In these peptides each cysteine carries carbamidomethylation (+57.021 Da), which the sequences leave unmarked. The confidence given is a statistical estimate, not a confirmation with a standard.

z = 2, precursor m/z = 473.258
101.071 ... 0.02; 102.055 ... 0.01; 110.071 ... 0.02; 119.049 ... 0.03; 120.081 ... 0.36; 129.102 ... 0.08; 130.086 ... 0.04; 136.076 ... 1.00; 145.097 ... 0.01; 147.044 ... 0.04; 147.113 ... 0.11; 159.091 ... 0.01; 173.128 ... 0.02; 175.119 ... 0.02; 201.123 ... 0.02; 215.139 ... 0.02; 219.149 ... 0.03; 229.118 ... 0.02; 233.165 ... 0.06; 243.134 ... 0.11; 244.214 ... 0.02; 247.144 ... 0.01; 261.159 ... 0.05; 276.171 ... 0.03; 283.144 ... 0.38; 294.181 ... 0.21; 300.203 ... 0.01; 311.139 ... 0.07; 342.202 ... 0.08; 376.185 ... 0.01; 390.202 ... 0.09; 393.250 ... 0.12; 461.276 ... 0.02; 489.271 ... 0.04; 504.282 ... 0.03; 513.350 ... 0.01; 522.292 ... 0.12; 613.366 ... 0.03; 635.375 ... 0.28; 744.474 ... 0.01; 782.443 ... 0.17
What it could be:
1) YFIEVFK (0.99)
Chemical formula: C49H68N8O11
Share of listed intensity explained: 93%
Bonds covered: 6 of 6
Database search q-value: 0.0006
From protein: tyrosine--tRNA ligase (EHI_009240, C4LZ12)
Stretches of unproven order: none
Fragment assignments:
| m/z | ion |
|---|---|
| 102.055 | imm E |
| 120.081 | imm F |
| 129.102 | y1-H2O |
| 130.086 | y1-NH3 |
| 136.076 | imm Y |
| 147.113 | y1 |
| 201.123 | internal-EV-CO |
| 215.139 | internal-IE-CO |
| 219.149 | internal-VF-CO |
| 229.118 | internal-EV |
| 233.165 | internal-FI-CO |
| 243.134 | internal-IE |
| 247.144 | internal-VF |
| 261.159 | internal-FI |
| 276.171 | y2-H2O |
| 283.144 | a2 |
| 294.181 | y2 |
| 311.139 | b2 |
| 342.202 | internal-IEV |
| 376.185 | internal-EVF |
| 390.202 | internal-FIE |
| 393.250 | y3 |
| 489.271 | internal-FIEV |
| 504.282 | y4-H2O |
| 522.292 | y4 |
| 635.375 | y5 |
| 782.443 | y6 |

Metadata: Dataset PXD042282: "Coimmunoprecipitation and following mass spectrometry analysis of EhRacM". The specimen is from Entamoeba histolytica HM-1:IMSS. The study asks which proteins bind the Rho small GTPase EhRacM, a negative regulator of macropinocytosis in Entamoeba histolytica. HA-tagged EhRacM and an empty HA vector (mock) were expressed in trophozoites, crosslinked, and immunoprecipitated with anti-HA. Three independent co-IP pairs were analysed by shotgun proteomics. Conditions of this sample: strain: HM-1:IMSS; material: trophozoites; genotype: empty vector (pEhEx-HA mock); treatment: DSP crosslinking; medium: BIS medium; extract: anti-HA co-immunoprecipitation eluate. The proteins had been digested by trypsin. Spectra from Orbitrap Fusion Lumos.